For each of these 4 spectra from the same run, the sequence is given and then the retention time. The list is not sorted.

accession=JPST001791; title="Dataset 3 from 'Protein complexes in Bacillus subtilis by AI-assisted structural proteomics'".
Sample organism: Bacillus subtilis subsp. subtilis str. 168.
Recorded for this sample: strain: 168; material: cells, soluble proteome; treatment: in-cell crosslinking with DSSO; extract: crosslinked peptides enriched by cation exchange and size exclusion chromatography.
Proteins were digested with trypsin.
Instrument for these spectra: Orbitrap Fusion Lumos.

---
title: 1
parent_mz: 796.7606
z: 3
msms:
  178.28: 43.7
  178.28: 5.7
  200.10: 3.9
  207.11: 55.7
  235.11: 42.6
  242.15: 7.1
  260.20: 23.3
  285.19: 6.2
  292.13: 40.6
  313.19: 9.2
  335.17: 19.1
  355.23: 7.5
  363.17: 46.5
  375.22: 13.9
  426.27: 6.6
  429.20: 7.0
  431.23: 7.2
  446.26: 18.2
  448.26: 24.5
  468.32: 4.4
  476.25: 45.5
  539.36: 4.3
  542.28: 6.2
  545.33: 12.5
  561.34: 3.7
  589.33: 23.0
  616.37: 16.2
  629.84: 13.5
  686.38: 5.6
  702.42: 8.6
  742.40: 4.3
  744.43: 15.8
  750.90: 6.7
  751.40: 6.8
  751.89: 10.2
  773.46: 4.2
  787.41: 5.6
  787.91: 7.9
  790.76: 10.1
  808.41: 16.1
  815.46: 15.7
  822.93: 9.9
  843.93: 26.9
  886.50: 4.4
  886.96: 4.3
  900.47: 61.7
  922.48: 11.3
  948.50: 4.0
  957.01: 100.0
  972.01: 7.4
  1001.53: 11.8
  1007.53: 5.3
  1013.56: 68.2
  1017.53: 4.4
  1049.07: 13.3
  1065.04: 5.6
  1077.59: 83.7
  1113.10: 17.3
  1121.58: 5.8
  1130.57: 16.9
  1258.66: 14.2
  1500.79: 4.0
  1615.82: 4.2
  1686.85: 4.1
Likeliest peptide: YAGAIIIADEIKEDAAQAVADLK
Match confidence: very strong
Fragment ions: 260.20: y2, 375.22: y3, 446.26: y4, 545.33: y5, 616.37: y6, 744.43: y7, 815.46: y8, 886.50: y9, 1001.53: y10, 1130.57: y11, 1258.66: y12, 629.84: y12++, 686.38: y13++, 1500.79: y14, 750.90: y14++, 1615.82: y15, 808.41: y15++, 1686.85: y16, 843.93: y16++, 900.47: y17++, 957.01: y18++, 1013.56: y19++, 1049.07: y20++, 1077.59: y21++, 1113.10: y22++, 235.11: b2, 292.13: b3, 363.17: b4, 476.25: b5, 589.33: b6, 702.42: b7, 773.46: b8, 1017.53: b10, 751.89: b14++, 787.41: b15++, 822.93: b16++, 886.96: b17++, 922.48: b18++, 972.01: b19++, 1007.53: b20++, 1065.04: b21++, 1121.58: b22++, 948.50: y18-NH3++, 207.11: a2, 335.17: a4, 448.26: a5, 561.34: a6, 790.76: prec-H2O+++, 200.10: internal-AQ, 242.15: internal-GAI, 313.19: internal-AGAI, 355.23: internal-GAII, 429.20: internal-IADE, 751.40: y14++ 13C, 787.91: b15++ 13C
Recorded at 87.9 min

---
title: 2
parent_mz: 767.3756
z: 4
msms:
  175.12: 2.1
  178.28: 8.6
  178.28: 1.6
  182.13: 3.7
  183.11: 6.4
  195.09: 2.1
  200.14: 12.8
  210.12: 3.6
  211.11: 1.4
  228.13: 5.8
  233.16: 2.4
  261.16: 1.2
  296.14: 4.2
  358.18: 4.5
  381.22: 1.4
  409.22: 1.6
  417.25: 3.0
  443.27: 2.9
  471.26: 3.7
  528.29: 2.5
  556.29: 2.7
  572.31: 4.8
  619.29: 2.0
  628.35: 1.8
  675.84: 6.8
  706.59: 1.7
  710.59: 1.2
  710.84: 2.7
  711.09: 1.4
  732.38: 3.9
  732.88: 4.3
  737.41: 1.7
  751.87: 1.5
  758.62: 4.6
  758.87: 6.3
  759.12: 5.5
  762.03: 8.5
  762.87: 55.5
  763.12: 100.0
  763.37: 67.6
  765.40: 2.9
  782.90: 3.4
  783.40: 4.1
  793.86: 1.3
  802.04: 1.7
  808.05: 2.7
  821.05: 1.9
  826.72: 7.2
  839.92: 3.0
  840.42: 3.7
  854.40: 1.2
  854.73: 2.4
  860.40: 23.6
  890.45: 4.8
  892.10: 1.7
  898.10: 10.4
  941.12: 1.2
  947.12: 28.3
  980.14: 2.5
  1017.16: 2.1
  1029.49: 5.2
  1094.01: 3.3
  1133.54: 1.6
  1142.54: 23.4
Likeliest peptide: QVFLTGHPEYDTNTLLQEYERDLER
Match confidence: very strong
Fragment ions: 175.12: y1, 417.25: y3, 619.29: y9++, 675.84: y10++, 732.38: y11++, 782.90: y12++, 839.92: y13++, 890.45: y14++, 1029.49: y16++, 1094.01: y17++, 1142.54: y18++, 762.03: y18+++, 826.72: y20+++, 860.40: y21+++, 898.10: y22+++, 947.12: y23+++, 710.59: y23++++, 980.14: y24+++, 228.13: b2, 1133.54: y18-H2O++, 210.12: b2-H2O, 211.11: b2-NH3, 358.18: b3-NH3, 471.26: b4-NH3, 572.31: b5-NH3, 628.35: b6-H2O, 765.40: b7-H2O, 793.86: b14-NH3++, 200.14: a2, 762.87: prec-H2O++++, 763.12: prec-NH3++++, 195.09: internal-GH, 233.16: internal-FL-CO, 261.16: internal-FL, 296.14: internal-TGH, 409.22: internal-LTGH, 710.84: y23++++ 13C, 711.09: y23++++ 13C2, 732.88: y11++ 13C, 763.37: prec-NH3++++ 13C, 783.40: y12++ 13C, 840.42: y13++ 13C
Recorded at 70.4 min

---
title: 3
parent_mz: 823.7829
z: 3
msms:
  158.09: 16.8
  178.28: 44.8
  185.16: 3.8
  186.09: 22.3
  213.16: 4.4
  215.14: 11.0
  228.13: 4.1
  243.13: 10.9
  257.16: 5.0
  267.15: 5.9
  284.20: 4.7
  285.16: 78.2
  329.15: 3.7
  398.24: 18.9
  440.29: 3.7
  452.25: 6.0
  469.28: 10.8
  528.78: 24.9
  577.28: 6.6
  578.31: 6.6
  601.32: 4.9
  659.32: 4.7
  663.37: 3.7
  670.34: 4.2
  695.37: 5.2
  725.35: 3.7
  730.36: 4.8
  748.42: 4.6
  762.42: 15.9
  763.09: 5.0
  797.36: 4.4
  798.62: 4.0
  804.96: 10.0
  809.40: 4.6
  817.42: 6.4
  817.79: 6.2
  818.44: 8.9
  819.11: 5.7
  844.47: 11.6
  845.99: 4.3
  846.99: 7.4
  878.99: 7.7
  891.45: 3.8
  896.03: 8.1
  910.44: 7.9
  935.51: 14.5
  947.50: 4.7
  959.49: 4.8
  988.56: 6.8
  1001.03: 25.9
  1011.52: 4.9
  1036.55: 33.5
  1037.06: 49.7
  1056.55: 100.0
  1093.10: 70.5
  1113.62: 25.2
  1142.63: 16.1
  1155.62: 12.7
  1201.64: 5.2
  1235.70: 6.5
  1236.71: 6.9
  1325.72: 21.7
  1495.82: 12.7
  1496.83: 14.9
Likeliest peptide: NAVLAMNFIGIGLVPDGGGHYLLK
Match confidence: very strong
Fragment ions: 844.47: y8, 959.49: y9, 1056.55: y10, 528.78: y10++, 1155.62: y11, 578.31: y11++, 1325.72: y13, 663.37: y13++, 1495.82: y15, 748.42: y15++, 804.96: y16++, 935.51: y18++, 1001.03: y19++, 1036.55: y20++, 1093.10: y21++, 1142.63: y22++, 186.09: b2, 285.16: b3, 398.24: b4, 469.28: b5, 1201.64: b12, 267.15: b3-H2O, 452.25: b5-NH3, 158.09: a2, 257.16: a3, 185.16: internal-VL-CO, 213.16: internal-VL, 228.13: internal-GIG, 284.20: internal-AVL, 1037.06: y20++ 13C, 1496.83: y15 13C
Recorded at 86.0 min

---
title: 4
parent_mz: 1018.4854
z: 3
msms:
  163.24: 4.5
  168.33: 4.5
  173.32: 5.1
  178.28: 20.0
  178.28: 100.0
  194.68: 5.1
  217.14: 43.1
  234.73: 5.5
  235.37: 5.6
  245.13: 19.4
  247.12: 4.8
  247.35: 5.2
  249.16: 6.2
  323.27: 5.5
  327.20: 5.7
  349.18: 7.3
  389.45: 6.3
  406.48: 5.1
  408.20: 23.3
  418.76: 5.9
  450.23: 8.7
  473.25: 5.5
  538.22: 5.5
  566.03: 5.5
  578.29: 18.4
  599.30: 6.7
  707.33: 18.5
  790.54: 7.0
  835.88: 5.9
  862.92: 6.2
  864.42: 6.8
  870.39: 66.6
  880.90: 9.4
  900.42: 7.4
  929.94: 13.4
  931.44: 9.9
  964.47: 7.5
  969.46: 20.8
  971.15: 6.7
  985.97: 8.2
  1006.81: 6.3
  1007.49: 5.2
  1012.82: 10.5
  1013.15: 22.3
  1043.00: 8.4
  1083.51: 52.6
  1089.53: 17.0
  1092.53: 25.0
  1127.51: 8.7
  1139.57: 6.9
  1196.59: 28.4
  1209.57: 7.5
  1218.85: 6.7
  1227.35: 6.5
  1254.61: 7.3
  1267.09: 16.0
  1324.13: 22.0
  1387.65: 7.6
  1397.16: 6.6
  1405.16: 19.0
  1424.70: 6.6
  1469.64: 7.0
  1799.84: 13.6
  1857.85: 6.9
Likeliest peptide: MIYLDNSSTTKPYDEVLNVYEQTSSR
Match confidence: very strong
Fragment ions: 349.18: y3, 450.23: y4, 578.29: y5, 707.33: y6, 870.39: y7, 969.46: y8, 1083.51: y9, 1196.59: y10, 1424.70: y12, 1799.84: y15, 900.42: y15++, 964.47: y16++, 1209.57: y21++, 1267.09: y22++, 1405.16: y24++, 245.13: b2, 408.20: b3, 1254.61: b11, 1857.85: b16, 985.97: b17++, 1043.00: b18++, 1092.53: b19++, 1387.65: b24-H2O++, 217.14: a2, 1012.82: prec-NH3+++, 327.20: internal-TKP, 1013.15: prec-NH3+++ 13C
Recorded at 68.8 min